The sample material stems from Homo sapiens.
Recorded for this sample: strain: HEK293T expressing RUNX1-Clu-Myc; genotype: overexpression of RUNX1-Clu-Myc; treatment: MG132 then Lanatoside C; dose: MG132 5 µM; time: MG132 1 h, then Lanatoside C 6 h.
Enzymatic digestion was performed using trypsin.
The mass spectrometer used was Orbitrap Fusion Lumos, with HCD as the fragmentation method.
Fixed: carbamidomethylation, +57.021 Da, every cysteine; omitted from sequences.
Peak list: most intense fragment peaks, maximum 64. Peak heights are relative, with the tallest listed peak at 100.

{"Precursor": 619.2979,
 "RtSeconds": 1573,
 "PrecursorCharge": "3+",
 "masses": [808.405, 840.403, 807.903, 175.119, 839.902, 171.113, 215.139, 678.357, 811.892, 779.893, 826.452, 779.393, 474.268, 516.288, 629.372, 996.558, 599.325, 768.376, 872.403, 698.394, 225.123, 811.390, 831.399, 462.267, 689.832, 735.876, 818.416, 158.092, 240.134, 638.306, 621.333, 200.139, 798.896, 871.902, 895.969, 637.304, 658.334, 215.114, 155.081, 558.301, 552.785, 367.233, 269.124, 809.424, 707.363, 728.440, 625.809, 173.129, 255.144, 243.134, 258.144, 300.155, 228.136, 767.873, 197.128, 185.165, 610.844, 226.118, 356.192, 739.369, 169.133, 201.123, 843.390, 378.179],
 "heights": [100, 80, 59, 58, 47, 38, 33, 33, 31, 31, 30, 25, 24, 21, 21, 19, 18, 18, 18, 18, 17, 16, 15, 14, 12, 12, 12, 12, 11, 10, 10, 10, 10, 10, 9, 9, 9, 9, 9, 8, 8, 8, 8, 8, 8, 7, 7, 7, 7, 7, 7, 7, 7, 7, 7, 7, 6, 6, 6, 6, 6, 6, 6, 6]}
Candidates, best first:
* IGSGVERM(+15.99)GAGM(+15.99)GFGLER (0.90)
Elemental formula: C76H126N24O26S2; Mass error: +0.1 ppm; Bond coverage: 7 of 17; From protein: Heterogeneous nuclear ribonucleoprotein M (HNRNPM, P52272); Location: 479-496; Organism: Homo sapiens
What each peak is: y1-NH3 158.09 | b2 171.11 | y1 175.12 | b3-H2O 240.13 | b3 258.14 | y4 474.27 | y5 621.33 | y6 678.36 | y16-CH4SO++ 811.39 | y8-CH4SO 818.42 | y17-CH4SO++ 839.90 | y17-CH4SO++ 13C 840.40 | y16++ 843.39 | y17++ 871.90 | y17++ 13C 872.40